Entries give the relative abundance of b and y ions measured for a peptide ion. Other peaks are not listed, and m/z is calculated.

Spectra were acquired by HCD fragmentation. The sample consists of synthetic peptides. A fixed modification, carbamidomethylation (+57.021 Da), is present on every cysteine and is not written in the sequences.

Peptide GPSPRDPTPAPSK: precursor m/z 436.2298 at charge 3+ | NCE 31
[
'147.113': 169 <y1>
'155.081': 314 <b2>
'234.145': 89 <y2>
'242.114': 128 <b3>
'250.147': 374 <y5++>
'305.651': 61 <b6++>
'331.198': 1000 <y3>
'354.177': 80 <b7++>
'402.235': 156 <y4>
'404.701': 140 <b8++>
'499.287': 885 <y5>
'533.288': 477 <y10++>
'537.272': 119 <b11++>
'576.804': 515 <y11++>
'610.294': 175 <b6>
'707.347': 60 <b7>
'808.395': 154 <b8>
]

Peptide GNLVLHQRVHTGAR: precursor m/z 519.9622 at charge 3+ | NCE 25
[
'172.072': 215 <b2>
'175.119': 52 <y1>
'271.146': 12 <y5++>
'285.156': 326 <b3>
'303.178': 11 <y3>
'384.224': 134 <b4>
'398.730': 51 <y7++>
'404.225': 39 <y4>
'459.767': 56 <b8++>
'462.760': 216 <y8++>
'497.308': 41 <b5>
'509.301': 30 <b9++>
'531.289': 636 <y9++>
'541.284': 51 <y5>
'577.831': 31 <b10++>
'587.831': 1000 <y10++>
'628.355': 14 <b11++>
'634.367': 50 <b6>
'637.365': 753 <y11++>
'692.384': 18 <b13++>
'693.907': 256 <y12++>
'762.426': 15 <b7>
]

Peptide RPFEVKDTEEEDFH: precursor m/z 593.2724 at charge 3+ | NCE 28
[
'156.077': 834 <y1>
'254.161': 61 <b2>
'265.640': 10 <b4++>
'303.145': 845 <y2>
'379.221': 20 <b6++>
'401.230': 54 <b3>
'418.172': 86 <y3>
'436.735': 407 <b7++>
'453.677': 23 <y7++>
'487.259': 164 <b8++>
'511.191': 15 <y8++>
'530.272': 460 <b4>
'547.215': 120 <y4>
'551.780': 120 <b9++>
'575.238': 111 <y9++>
'616.301': 97 <b10++>
'624.773': 165 <y10++>
'629.341': 558 <b5>
'676.257': 250 <y5>
'680.823': 89 <b11++>
'738.336': 1000 <b12++>
'757.436': 159 <b6>
'762.828': 12 <y12++>
'805.300': 147 <y6>
'811.354': 55 <y13++>
'811.870': 209 <b13++>
'872.462': 71 <b7>
'906.348': 163 <y7>
'973.510': 13 <b8>
'1021.375': 223 <y8>
'1102.553': 14 <b9>
'1149.469': 26 <y9>
]

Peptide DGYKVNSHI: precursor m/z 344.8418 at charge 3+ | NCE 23
[
'132.102': 212 <y1>
'173.056': 172 <b2>
'269.161': 189 <y2>
'349.203': 1000 <y6++>
'356.193': 318 <y3>
'430.735': 764 <y7++>
'459.246': 732 <y8++>
'470.236': 490 <y4>
'569.304': 559 <y5>
'697.399': 121 <y6>
]

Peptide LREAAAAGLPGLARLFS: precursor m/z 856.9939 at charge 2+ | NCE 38
[
'253.118': 117 <y2>
'270.192': 277 <b2>
'370.706': 40 <b8++>
'399.235': 142 <b3>
'427.248': 57 <b9++>
'430.753': 25 <y8++>
'470.272': 71 <b4>
'504.285': 73 <b11++>
'522.303': 75 <y4>
'541.309': 72 <b5>
'560.827': 19 <b12++>
'593.341': 88 <y5>
'612.346': 95 <b6>
'674.396': 667 <b14++>
'683.383': 126 <b7>
'706.425': 29 <y6>
'730.938': 137 <b15++>
'740.405': 354 <b8>
'763.446': 56 <y7>
'800.452': 144 <y16++>
'804.473': 283 <b16++>
'853.489': 1000 <b9>
'860.499': 751 <y8>
'973.583': 105 <y9>
'1007.563': 225 <b11>
'1030.604': 337 <y10>
'1101.641': 375 <y11>
'1120.647': 105 <b12>
'1172.679': 350 <y12>
'1191.684': 99 <b13>
'1243.716': 248 <y13>
'1314.753': 260 <y14>
'1443.795': 354 <y15>
]

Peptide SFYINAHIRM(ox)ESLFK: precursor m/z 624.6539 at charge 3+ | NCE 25
[
'147.113': 20 <y1>
'204.136': 2 <y3++>
'235.108': 198 <b2>
'294.181': 21 <y2>
'398.171': 95 <b3>
'407.265': 3 <y3>
'463.742': 9 <y7++>
'494.297': 11 <y4>
'511.255': 10 <b4>
'520.284': 18 <y8++>
'588.813': 37 <y9++>
'625.311': 268 <b10++>
'681.353': 283 <y11++>
'689.832': 3 <b11++>
'696.335': 4 <b6>
'733.348': 7 <b12++>
'737.895': 391 <y12++>
'789.890': 15 <b13++>
'819.427': 1000 <y13++>
'833.394': 6 <b7>
'863.424': 16 <b14++>
'892.961': 13 <y14++>
'926.476': 3 <y7>
'1039.560': 4 <y8>
]

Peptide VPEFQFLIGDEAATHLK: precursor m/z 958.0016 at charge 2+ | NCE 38
[
'147.113': 161 <y1>
'197.128': 771 <b2>
'260.197': 367 <y2>
'326.171': 732 <b3>
'397.256': 1000 <y3>
'473.239': 253 <b4>
'498.303': 568 <y4>
'569.341': 261 <y5>
'601.298': 219 <b5>
'640.378': 296 <y6>
'748.366': 193 <b6>
'769.420': 384 <y7>
'861.451': 166 <b7>
'884.447': 81 <y8>
'908.467': 232 <y16++>
'941.469': 886 <y9>
'1054.553': 456 <y10>
'1167.637': 305 <y11>
'1314.705': 218 <y12>
]

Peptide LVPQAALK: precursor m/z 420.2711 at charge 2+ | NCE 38
[
'147.113': 962 <y1>
'213.160': 219 <b2>
'260.197': 261 <y2>
'314.195': 647 <y6++>
'331.234': 235 <y3>
'402.271': 587 <y4>
'530.330': 290 <y5>
'627.382': 1000 <y6>
]

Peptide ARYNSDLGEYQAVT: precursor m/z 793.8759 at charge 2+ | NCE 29
[
'120.066': 65 <y1>
'219.134': 212 <y2>
'228.146': 50 <b2>
'290.171': 25 <y3>
'391.209': 15 <b3>
'410.701': 25 <b7++>
'418.230': 26 <y4>
'439.212': 48 <b8++>
'503.733': 224 <b9++>
'505.252': 61 <b4>
'581.293': 10 <y5>
'585.265': 229 <b10++>
'592.284': 46 <b5>
'649.294': 230 <b11++>
'684.813': 612 <b12++>
'707.311': 289 <b6>
'734.347': 16 <b13++>
'820.395': 298 <b7>
'877.416': 168 <b8>
'1006.459': 1000 <b9>
'1169.522': 284 <b10>
'1196.543': 5 <y11>
'1297.581': 190 <b11>
'1368.618': 326 <b12>
'1467.686': 9 <b13>
]